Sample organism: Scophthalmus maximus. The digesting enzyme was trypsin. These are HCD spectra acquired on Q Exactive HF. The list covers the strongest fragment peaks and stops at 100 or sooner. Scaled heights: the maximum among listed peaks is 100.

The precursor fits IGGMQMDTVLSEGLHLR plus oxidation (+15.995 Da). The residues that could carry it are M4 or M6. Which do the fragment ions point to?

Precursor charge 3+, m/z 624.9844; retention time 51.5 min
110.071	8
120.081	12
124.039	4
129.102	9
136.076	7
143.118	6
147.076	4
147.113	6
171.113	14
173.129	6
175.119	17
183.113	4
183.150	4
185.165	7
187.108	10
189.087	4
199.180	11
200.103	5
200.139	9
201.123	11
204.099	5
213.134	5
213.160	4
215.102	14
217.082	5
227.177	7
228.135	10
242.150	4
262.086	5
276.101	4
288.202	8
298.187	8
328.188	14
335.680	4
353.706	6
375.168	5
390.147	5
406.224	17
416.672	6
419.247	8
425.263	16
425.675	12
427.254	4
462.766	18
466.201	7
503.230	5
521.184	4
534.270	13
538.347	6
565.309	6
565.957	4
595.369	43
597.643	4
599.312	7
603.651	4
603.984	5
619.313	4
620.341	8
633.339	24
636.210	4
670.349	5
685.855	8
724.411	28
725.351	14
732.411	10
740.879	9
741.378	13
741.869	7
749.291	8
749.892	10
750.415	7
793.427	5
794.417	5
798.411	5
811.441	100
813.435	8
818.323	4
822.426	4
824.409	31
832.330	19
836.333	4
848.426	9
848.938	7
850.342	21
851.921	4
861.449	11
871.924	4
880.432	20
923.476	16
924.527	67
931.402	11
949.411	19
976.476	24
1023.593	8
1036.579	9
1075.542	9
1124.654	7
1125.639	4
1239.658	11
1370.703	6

The peptide is IGGM[+15.9949]QMDTVLSEGLHLR; the site is M4. The ion evidence from y12^2 at 685.855, y13^2 at 749.892 and y12 at 1370.703 matches a modified M4 and not a modification on M6.

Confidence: high, 99%
Explained peaks: immonium H 110.071, a2 143.118, b2 171.113, internal-TV-CO 173.129, y1 175.119, internal-TV-H2O 183.113, internal-VL-CO 185.165, internal-DT-CO 189.087, a3 200.139, internal-TV 201.123, y3^2 213.134, internal-VL 213.160, internal-DT 217.082, b3 228.135, internal-GGM[+15.9949] 262.086, internal-M[+15.9949]Q 276.101, y2 288.202, y5^2 298.187, y6-H2O^2 353.706, b4 375.168, internal-GGM[+15.9949]Q 390.147, y7^2 406.224, y3 425.263, y8^2 462.766, b5 503.230, y4 538.347, y5 595.369, p-CH4SO^3 603.651, p-CH4SO^3 13C 603.984, p-NH3^3 619.313, y11^2 620.341, y12^2 685.855, y6 724.411, y13-H2O^2 740.879, y13-NH3^2 741.378, b7 749.291, y13^2 749.892, y7-H2O 793.427, y7-NH3 794.417, y7 811.441, b8-H2O 832.330, y16-CH4SO^2 848.426, b8 850.342, y15^2 851.921, y16-NH3^2 871.924, y16^2 880.432, y8 924.527, b9-H2O 931.402, b9 949.411, y9 1023.593, y10 1124.654, y11 1239.658, y12 1370.703
Probable second peptide in the scan: DVLVVC[+57.0215]GSVFR (2+, m/z 625.83): b2 215.102, b3 328.188, b4 427.254, y5 565.309, y7 824.409, y8 923.476